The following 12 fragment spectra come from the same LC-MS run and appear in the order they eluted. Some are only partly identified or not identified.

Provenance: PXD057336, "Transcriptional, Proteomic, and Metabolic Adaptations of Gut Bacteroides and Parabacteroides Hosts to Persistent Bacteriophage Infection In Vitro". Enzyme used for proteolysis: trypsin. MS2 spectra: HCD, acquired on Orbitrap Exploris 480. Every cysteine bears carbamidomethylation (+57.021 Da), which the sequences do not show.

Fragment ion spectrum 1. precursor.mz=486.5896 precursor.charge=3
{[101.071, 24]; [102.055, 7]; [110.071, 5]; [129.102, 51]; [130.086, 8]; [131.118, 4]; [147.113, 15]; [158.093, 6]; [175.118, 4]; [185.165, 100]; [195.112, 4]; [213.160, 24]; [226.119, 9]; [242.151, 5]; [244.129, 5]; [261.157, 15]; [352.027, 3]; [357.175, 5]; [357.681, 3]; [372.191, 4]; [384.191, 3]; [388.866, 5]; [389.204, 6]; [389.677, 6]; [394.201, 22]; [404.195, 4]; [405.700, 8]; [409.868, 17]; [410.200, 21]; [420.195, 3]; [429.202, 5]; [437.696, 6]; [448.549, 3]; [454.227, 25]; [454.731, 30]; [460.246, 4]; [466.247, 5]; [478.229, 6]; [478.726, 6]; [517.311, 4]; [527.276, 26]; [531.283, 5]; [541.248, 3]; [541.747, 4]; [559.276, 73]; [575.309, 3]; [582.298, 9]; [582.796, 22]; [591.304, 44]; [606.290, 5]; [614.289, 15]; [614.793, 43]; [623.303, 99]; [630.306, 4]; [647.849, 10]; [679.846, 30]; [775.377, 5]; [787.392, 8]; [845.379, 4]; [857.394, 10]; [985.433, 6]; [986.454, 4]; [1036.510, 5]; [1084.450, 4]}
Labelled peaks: y1 = 147.11 | y2 = 261.16 | y3(2+) = 195.11 | y4 = 460.25 | y5 = 531.28 | y7 = 775.38 | y8(2+) = 466.25 | y10(2+) = 559.28 | y11(2+) = 623.30 | y12(2+) = 679.85 | b2 = 213.16 | b5 = 527.28 | y1-18 = 129.10 | y1-17 = 130.09 | y2-17 = 244.13 | y3-17 = 372.19 | y11-64(2+) = 591.30 | y11-18(2+) = 614.29 | y11-17(2+) = 614.79 | y12-64(2+) = 647.85 | a2 = 185.17 | internal-LQ = 242.15 | imm. Q = 101.07 | imm. E = 102.06
Rank 1: VLQGERPM[Oxidation]AAQNK [95%]
Chemical formula: C60H104N20O20S | Monoisotopic mass: 1456.7456 Da | Residues the ladder does not order: G4-E5, P7-M8

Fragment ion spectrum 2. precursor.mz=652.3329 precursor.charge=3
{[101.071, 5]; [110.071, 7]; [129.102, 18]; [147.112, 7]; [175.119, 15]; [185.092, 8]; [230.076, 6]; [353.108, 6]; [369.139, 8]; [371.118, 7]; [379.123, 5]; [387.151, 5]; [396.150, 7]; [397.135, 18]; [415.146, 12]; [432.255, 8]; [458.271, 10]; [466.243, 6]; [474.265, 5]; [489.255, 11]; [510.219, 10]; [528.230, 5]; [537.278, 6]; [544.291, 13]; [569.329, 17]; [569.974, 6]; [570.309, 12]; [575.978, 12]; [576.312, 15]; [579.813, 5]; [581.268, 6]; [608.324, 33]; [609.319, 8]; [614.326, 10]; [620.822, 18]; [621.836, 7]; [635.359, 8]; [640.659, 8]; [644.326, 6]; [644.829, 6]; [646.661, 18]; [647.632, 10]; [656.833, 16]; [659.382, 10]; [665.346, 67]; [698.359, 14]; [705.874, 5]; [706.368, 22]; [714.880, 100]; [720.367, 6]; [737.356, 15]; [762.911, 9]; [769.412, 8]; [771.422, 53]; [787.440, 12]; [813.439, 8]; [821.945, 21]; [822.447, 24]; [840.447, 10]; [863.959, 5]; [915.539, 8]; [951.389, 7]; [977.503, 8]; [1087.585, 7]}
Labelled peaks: y1 = 175.12 | y3 = 432.26 | y5 = 659.38 | y6 = 787.44 | y7 = 915.54 | y7(2+) = 458.27 | y9 = 1087.59 | y9(2+) = 544.29 | y10(2+) = 579.81 | y11(2+) = 608.32 | y12(2+) = 665.35 | y13(2+) = 714.88 | y14(2+) = 771.42 | y15(2+) = 821.95 | y16(3+) = 575.98 | b2 = 230.08 | y12-17(2+) = 656.83 | y13-18(2+) = 705.87 | y13-17(2+) = 706.37 | y14-17(2+) = 762.91 | y15-17(2+) = 813.44 | b4-18 = 396.15 | b4-17 = 397.14 | b5-17 = 510.22 | parent-17(3+) = 646.66 | internal-T[Dehydrated]T = 185.09 | imm. Q = 101.07 | y16(3+)+i = 576.31 | y15(2+)+i = 822.45
Rank 1: DNT[Dehydrated]TIVNGAGDKQNIKER [80%]; else D[Dehydrated]NTTIVNGAGDKQNIKER [5%]
Organism: Bacteroides intestinalis

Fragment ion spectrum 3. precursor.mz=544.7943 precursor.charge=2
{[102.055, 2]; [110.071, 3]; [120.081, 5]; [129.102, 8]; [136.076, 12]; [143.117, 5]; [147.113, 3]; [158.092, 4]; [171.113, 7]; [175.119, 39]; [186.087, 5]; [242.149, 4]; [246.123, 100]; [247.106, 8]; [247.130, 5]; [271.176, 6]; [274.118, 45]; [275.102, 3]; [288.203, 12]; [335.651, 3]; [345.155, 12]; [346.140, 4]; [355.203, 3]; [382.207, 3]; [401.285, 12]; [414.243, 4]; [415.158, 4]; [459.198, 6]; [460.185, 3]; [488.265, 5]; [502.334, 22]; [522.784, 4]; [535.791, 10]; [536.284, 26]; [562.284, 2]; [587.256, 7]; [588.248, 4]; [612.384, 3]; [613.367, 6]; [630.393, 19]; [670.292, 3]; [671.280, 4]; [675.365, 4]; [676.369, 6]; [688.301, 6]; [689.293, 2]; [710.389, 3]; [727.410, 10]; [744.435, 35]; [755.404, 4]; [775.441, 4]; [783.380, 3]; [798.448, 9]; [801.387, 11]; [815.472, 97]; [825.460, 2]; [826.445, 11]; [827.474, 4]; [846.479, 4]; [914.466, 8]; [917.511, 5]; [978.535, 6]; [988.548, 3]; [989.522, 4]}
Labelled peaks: nothing assigned
Rank 1: unidentified

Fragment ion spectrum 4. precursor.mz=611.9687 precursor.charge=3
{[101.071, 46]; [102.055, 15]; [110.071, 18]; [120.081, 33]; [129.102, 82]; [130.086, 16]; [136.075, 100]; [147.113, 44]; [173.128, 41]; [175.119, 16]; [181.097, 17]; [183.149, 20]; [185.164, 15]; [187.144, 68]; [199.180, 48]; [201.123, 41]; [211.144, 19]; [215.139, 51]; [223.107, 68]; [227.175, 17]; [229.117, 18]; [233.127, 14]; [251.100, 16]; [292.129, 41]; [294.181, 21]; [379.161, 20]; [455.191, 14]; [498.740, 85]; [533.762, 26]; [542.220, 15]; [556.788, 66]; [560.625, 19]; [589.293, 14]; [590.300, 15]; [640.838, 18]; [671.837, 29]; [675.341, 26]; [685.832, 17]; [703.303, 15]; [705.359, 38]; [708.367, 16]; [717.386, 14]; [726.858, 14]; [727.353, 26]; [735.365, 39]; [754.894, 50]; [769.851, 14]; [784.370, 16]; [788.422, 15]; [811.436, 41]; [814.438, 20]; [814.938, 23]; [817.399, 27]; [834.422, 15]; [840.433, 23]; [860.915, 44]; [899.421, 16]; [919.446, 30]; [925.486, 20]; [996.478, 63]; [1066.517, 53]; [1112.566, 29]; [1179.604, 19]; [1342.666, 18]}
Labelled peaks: y1 = 147.11 | y5 = 589.29 | y6 = 717.39 | y8 = 919.45 | y9 = 1066.52 | y9(2+) = 533.76 | y10 = 1179.60 | y10(2+) = 590.30 | y11 = 1342.67 | y11(2+) = 671.84 | y13(2+) = 817.40 | y14(2+) = 860.92 | b2 = 201.12 | y1-18 = 129.10 | y1-17 = 130.09 | y12-18(2+) = 726.86 | y12-17(2+) = 727.35 | a2 = 173.13 | internal-SYQ = 379.16 | internal-YQY = 455.19 | imm. Q = 101.07 | imm. F = 120.08 | imm. Y = 136.08
Rank 1: ISYQYIFSDKNN[Deamidated]NVK [35%]; else ISYQYIFSDKN[Deamidated]NNVK [35%]; else ISYQYIFSDKNNN[Deamidated]VK [30%]

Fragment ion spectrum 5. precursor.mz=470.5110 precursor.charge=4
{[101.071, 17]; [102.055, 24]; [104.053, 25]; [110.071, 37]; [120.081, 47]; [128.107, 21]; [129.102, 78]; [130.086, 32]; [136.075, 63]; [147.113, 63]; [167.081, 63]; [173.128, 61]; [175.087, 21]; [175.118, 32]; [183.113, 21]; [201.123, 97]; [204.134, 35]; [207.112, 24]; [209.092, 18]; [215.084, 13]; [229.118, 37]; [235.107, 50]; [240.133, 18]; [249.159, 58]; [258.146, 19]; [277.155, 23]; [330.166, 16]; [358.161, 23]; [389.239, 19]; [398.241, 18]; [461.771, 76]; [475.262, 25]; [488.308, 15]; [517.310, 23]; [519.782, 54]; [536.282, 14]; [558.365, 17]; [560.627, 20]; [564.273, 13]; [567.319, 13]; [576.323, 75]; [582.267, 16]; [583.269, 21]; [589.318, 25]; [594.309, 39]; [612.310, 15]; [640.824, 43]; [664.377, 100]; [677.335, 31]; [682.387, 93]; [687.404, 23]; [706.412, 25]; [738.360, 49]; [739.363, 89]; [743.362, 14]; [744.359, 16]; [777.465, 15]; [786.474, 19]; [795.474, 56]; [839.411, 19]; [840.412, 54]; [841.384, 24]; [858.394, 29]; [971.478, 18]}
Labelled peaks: y1 = 147.11 | y3 = 389.24 | y4 = 488.31 | y6 = 682.39 | y7 = 795.47 | y7(2+) = 398.24 | y16(3+) = 589.32 | b2 = 229.12 | b9 = 971.48 | y1-18 = 129.10 | y1-17 = 130.09 | y2-18 = 258.15 | y6-18 = 664.38 | y7-18 = 777.47 | b5-17 = 567.32 | b8-17 = 840.41 | a2 = 201.12 | imm. E = 102.06 | imm. H = 110.07
Rank 1: IDLNKSDANIIGHVLEK [99%]
Chemical formula: C82H139N23O27 | Monoisotopic mass: 1878.0211 Da | Residues the ladder does not order: L3-N9, G12-H13, L15-E16

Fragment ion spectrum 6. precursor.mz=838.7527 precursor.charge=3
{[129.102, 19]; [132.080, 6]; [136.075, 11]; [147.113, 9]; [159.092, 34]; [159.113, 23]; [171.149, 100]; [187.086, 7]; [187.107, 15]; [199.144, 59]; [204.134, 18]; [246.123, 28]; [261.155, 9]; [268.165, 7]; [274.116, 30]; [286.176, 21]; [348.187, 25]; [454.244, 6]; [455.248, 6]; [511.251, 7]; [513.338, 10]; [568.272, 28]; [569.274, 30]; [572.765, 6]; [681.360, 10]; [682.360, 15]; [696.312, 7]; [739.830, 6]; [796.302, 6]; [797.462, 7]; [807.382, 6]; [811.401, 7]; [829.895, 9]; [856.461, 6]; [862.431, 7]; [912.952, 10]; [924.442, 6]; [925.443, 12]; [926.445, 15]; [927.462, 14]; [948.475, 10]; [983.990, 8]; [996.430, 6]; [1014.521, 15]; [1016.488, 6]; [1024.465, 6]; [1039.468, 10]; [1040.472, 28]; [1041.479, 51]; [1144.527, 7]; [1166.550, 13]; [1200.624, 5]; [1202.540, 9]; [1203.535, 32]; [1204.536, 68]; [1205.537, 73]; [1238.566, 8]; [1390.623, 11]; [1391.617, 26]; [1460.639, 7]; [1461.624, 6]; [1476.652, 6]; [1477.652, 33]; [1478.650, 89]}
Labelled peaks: y1 = 147.11 | y2 = 204.13 | y3(2+) = 159.11 | y5 = 513.34 | y10 = 1014.52 | y12 = 1200.62 | b10 = 1144.53 | b10(2+) = 572.77 | y2-17 = 187.11 | b20-17(2+) = 1041.48 | a2 = 129.10 | imm. Y = 136.08
Rank 1: VGDNYD[Dehydrated]KIEQVASVSANNDPVIGK [15%]; else VGD[Dehydrated]NYDKIEQVASVSANNDPVIGK [15%]; else VGDNYDKIE[Dehydrated]QVASVSANNDPVIGK [10%]

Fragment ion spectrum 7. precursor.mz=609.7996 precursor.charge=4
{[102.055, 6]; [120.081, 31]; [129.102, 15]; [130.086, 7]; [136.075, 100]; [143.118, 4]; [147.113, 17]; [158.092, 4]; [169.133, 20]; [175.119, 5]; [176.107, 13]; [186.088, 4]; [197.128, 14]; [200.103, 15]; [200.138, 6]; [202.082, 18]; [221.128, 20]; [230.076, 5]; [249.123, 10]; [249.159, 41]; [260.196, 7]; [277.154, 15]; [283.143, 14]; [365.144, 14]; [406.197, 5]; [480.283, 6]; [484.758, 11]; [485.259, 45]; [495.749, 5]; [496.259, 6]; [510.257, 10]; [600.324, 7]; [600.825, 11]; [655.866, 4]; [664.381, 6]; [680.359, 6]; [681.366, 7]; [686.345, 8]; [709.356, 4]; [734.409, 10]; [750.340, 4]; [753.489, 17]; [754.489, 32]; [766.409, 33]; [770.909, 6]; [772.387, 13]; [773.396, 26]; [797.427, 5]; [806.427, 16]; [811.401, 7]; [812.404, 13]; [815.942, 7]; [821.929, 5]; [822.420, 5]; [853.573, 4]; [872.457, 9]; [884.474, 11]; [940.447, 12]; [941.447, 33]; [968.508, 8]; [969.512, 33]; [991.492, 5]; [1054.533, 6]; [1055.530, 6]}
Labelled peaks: y1 = 147.11 | y2 = 260.20 | y11(2+) = 655.87 | y13(2+) = 770.91 | y14(2+) = 806.43 | y16(2+) = 884.47 | y19(3+) = 709.36 | y1-18 = 129.10 | y1-17 = 130.09 | y14-18(2+) = 797.43 | y19-18(2+) = 1054.53 | a2 = 283.14 | imm. E = 102.06 | imm. F = 120.08 | imm. Y = 136.08
Rank 1: YFDNEGVATEHRPIFEN[Deamidated]GVLK [40%]

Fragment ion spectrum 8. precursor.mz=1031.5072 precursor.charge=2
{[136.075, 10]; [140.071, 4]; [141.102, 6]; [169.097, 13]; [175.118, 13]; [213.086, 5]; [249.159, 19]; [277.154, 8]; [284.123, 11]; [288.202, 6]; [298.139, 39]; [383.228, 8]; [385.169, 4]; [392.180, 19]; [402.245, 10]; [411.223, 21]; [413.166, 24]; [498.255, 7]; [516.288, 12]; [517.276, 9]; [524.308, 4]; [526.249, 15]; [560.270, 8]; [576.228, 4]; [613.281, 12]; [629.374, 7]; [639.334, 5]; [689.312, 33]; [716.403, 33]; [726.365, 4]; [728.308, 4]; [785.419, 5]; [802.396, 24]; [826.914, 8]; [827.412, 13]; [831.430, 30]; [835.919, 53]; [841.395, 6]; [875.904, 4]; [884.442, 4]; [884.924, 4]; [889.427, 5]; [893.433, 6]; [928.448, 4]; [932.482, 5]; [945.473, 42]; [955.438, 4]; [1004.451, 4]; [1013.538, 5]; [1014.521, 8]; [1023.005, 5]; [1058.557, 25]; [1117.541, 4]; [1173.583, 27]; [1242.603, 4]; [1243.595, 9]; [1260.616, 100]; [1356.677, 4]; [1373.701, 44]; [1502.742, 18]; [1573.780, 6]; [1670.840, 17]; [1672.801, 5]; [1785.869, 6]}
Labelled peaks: y1 = 175.12 | y2 = 288.20 | y3 = 402.25 | y4 = 516.29 | y5 = 629.37 | y6 = 716.40 | y7 = 831.43 | y8 = 945.47 | y9 = 1058.56 | y10 = 1173.58 | y11 = 1260.62 | y12 = 1373.70 | y13 = 1502.74 | y14 = 1573.78 | y15 = 1670.84 | y15(2+) = 835.92 | y16 = 1785.87 | y16(2+) = 893.43 | b2 = 277.15 | b3 = 392.18 | b5 = 560.27 | b6 = 689.31 | b7 = 802.40 | b8 = 889.43 | b9 = 1004.45 | b10 = 1117.54 | y8-17 = 928.45 | y11-18 = 1242.60 | y11-17 = 1243.60 | y12-17 = 1356.68 | y15-18(2+) = 826.91 | y15-17(2+) = 827.41 | y16-17(2+) = 884.92 | a2 = 249.16 | internal-PA-28 = 141.10 | internal-PA = 169.10 | internal-DP = 213.09 | internal-DPA = 284.12 | internal-PAE = 298.14 | internal-PAEI = 411.22 | internal-DPAE = 413.17 | internal-PAEIS = 498.26 | internal-PAEISD = 613.28 | imm. Y = 136.08
Rank 1: LYDPAEISDLNN[Deamidated]SINNLR [99%]
Chemical formula: C88H140N24O33 | Monoisotopic mass: 2061.0015 Da | Residues the ladder does not order: L1-Y2

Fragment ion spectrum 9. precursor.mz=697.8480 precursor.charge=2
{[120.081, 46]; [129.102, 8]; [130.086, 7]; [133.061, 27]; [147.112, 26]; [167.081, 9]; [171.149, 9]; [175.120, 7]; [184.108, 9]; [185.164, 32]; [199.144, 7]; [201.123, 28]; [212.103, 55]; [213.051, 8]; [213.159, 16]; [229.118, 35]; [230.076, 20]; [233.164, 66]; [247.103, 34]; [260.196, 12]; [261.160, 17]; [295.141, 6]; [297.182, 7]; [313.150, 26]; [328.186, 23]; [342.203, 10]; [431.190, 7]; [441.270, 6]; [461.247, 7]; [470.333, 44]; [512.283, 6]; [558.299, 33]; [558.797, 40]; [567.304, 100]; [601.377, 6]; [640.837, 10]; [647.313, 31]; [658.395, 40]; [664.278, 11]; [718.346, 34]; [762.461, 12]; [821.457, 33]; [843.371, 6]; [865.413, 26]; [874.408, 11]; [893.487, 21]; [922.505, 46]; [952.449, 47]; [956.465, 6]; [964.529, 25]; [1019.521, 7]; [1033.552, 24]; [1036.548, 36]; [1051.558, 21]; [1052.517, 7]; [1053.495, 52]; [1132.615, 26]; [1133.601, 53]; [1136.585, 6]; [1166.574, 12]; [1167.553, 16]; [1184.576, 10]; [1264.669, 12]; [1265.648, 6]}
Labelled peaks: y1 = 175.12 | y4 = 461.25 | y6 = 647.31 | y7 = 718.35 | y8 = 865.41 | y9 = 952.45 | y10 = 1053.50 | y11 = 1166.57 | b2 = 229.12 | b3 = 342.20 | a2 = 201.12 | imm. F = 120.08
Rank 1: N[Deamidated]LLTSFAGESQAR [95%]
Chemical formula: C59H95N17O22 | Monoisotopic mass: 1393.6838 Da | Residues the ladder does not order: N1-L2, G8-E9, S10-A12

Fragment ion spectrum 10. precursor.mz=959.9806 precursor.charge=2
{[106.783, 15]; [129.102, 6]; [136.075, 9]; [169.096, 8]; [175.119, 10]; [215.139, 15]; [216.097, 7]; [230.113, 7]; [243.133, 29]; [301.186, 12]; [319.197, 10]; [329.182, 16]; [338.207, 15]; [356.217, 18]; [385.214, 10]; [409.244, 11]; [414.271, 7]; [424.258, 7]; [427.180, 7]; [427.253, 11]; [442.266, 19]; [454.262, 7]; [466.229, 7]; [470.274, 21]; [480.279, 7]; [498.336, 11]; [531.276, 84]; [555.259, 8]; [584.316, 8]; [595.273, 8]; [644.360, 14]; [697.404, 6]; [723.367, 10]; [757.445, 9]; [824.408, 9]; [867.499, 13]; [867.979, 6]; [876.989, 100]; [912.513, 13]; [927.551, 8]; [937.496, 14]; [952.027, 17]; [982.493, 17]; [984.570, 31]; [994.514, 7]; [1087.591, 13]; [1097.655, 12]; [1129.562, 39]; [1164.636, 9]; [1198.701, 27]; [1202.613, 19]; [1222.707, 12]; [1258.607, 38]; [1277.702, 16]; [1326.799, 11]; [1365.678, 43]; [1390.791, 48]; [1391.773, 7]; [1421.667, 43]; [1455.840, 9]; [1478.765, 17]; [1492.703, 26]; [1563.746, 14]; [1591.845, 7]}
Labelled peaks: y1 = 175.12 | y4 = 498.34 | y9 = 982.49 | y10 = 1129.56 | y11 = 1258.61 | y12 = 1421.67 | y13 = 1492.70 | y14 = 1563.75 | b2 = 243.13 | b3 = 356.22 | b4 = 427.25 | b3-18 = 338.21 | b4-18 = 409.24 | b5-18 = 480.28 | a2 = 215.14 | imm. Y = 136.08
Rank 1: ELLAAYEFDGD[Dehydrated]NTPIIR [30%]; else ELLAAYEFDGDNT[Dehydrated]PIIR [30%]; else ELLAAYEFD[Dehydrated]GDNTPIIR [25%]
Organism: Bacteroides intestinalis

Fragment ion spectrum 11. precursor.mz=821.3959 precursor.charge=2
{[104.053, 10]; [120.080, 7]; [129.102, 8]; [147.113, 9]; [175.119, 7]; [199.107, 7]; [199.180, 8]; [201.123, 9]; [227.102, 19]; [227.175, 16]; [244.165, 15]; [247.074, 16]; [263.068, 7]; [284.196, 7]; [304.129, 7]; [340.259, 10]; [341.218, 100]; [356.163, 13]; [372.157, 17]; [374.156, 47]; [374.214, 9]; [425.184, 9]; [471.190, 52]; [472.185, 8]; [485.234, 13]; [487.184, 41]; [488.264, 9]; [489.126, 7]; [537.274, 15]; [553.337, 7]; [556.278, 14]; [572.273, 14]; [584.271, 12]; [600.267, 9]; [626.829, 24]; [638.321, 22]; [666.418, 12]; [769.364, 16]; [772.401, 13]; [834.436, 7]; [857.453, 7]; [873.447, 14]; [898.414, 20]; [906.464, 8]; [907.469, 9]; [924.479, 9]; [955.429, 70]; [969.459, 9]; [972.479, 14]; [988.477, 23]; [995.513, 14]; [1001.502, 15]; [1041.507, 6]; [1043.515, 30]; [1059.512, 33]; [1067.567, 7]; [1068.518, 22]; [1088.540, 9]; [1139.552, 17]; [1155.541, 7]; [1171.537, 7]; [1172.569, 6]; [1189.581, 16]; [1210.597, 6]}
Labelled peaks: nothing assigned
Rank 1: unidentified

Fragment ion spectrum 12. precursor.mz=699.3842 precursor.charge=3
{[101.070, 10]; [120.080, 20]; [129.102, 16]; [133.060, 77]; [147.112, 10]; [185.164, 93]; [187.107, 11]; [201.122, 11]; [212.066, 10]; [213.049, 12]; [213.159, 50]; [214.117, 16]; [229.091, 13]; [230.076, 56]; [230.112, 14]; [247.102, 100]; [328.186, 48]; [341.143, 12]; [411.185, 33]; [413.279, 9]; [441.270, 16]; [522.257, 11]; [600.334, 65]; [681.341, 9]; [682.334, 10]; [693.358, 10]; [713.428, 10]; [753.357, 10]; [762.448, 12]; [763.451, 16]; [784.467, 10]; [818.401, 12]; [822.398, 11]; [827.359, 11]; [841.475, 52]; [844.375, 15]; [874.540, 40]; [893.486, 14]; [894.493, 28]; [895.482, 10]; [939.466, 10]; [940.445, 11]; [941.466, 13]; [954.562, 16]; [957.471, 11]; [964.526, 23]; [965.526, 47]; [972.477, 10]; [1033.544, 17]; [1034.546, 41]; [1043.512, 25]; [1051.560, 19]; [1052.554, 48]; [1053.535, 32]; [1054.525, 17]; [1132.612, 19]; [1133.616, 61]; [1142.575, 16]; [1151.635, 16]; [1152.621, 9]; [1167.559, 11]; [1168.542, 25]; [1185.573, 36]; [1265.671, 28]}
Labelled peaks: y1 = 147.11 | y5 = 600.33 | y8 = 841.48 | y9 = 954.56 | b8 = 818.40 | b10 = 972.48 | b11 = 1043.51 | b12 = 1142.58 | y1-18 = 129.10 | imm. Q = 101.07 | imm. F = 120.08
Rank 1: IGN[Deamidated]GNTIFPGAVIGAIPQDLK [65%]; else IGNGN[Deamidated]TIFPGAVIGAIPQDLK [25%]